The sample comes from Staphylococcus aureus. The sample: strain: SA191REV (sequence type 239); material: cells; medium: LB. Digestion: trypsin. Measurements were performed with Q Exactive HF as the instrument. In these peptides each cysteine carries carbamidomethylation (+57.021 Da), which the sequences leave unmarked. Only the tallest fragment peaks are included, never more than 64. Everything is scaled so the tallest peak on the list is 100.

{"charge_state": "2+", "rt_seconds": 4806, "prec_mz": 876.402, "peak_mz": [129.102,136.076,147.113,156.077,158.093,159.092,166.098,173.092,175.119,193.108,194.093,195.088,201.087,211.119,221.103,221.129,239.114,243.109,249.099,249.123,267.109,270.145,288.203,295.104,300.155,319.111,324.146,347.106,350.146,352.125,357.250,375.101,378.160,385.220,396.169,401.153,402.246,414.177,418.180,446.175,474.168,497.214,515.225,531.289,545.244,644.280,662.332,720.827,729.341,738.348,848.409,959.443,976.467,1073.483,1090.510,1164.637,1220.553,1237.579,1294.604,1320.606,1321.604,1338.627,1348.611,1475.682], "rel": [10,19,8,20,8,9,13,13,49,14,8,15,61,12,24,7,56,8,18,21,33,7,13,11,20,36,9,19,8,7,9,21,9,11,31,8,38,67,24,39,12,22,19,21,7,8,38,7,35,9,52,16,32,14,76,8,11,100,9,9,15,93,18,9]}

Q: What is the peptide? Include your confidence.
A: FEHTFNQWMENIR
Reliability: 0.99
Lower-ranked matches: n/a

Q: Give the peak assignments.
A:
- y1, 175.119
- y2, 288.203
- y3, 402.246
- y4, 531.289
- y5, 662.332
- y6, 848.409
- y7, 976.467
- y8, 1090.510
- y9, 1237.579
- y10, 1338.627
- y11, 1475.682
- y11++, 738.348
- b3, 414.177
- b4, 515.225
- y1-NH3, 158.093
- y3-NH3, 385.220
- y7-NH3, 959.443
- y8-NH3, 1073.483
- y9-NH3, 1220.553
- y10-H2O, 1320.606
- y10-NH3, 1321.604
- y11-H2O++, 729.341
- b3-H2O, 396.169
- b4-H2O, 497.214
- b5-H2O, 644.280
- a2, 249.123
- HT-CO internal, 211.119
- HT-H2O internal, 221.103
- HT internal, 239.114
- NQ internal, 243.109
- EH-H2O internal, 249.099
- EH internal, 267.109
- imm W, 159.092

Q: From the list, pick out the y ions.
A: y1, y2, y3, y4, y5, y6, y7, y8, y9, y10 and y11.

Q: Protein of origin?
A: Valine--tRNA ligase (valS, Q931Q1), residues 387 to 399.

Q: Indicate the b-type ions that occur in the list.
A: b3 and b4.